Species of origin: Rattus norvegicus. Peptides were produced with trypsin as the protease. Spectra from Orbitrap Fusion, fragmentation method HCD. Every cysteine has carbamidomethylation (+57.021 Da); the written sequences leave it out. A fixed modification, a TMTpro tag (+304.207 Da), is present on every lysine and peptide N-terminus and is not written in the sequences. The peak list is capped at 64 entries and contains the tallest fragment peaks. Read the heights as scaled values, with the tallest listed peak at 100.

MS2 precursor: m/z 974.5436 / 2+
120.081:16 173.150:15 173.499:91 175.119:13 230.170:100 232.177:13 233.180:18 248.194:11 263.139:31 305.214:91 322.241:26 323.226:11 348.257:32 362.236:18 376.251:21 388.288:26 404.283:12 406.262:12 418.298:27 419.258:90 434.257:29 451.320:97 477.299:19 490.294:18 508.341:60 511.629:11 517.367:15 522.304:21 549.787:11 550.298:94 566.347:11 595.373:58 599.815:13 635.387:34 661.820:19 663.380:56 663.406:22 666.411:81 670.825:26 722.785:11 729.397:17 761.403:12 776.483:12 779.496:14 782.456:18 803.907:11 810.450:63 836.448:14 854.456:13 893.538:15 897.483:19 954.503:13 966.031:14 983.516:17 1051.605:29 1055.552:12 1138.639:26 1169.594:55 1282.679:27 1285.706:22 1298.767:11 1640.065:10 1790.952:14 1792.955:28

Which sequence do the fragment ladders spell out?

The precursor m/z of 974.5436 at charge 2+ translates to a neutral mass of 1947.073 Da.

y-ion ladder, read starting at the C-terminus, from H2O plus a proton (19.018):
y1 451.320: +432.302 = K(+304.21)
y2 508.341: +57.021 = G
y3 595.373: +87.032 = S
y4 666.411: +71.038 = A
y5 779.496: +113.085 = L/I
y6 893.538: +114.042 = N
y8 1051.605: +158.067 = a gap that could be A + S, or G + T
y9 1138.639: +87.034 = S
y10 1285.706: +147.067 = F
Final y -> MH+: 662.37 = an unassigned stretch

b ladder, starting at 1.007 for a proton, read from the N-terminus:
b1 419.258: +418.251 = N with the terminal +304.21
b2 550.298: +131.040 = M
b3 663.380: +113.082 = L/I
b4 810.450: +147.070 = F
b5 897.483: +87.033 = S
b6 954.503: +57.020 = G
b7 1055.552: +101.049 = T
b8 1169.594: +114.042 = N
b9 1282.679: +113.085 = L/I

The peptide NMLFSGTNIASGK is the match, with a theoretical mass of 1947.074 Da. These steps cannot tell L from I.

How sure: confident, 99%
Assignments:
120.081 → Imm-F
305.214 → intact tag
419.258 → b1
451.320 → y1
508.341 → y2
522.304 → a2
550.298 → b2
595.373 → y3
635.387 → a3
663.380 → b3
666.411 → y4
779.496 → y5
782.456 → a4
810.450 → b4
893.538 → y6
897.483 → b5
954.503 → b6
966.031 → parent-NH3^2
1051.605 → y8
1055.552 → b7
1138.639 → y9
1169.594 → b8
1282.679 → b9
1285.706 → y10